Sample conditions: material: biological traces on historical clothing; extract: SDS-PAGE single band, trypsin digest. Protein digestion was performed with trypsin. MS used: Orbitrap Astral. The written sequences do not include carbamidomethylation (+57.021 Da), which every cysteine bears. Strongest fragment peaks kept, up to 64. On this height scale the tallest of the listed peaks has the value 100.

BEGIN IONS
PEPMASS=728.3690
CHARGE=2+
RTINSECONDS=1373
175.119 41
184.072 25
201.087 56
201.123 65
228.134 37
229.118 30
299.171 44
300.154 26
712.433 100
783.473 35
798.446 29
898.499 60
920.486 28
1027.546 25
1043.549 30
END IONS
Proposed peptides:
1) EVAEEDAPVILDR (confidence 99%)
Mods: none
Chemical formula: C62H102N16O24
Error: -1.3 ppm
Backbone bonds with an ion: 7 of 12
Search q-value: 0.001
Observed mass: 1454.723 Da
Order taken from the database: E1-V2, P8-D12
Fragment ions: y1 = 175.119 | int(AE) = 201.087 | a2 = 201.123 | b2 = 229.118 | b3 = 300.154 | y6 = 712.433 | y7 = 783.473 | y8 = 898.499 | y9 = 1027.546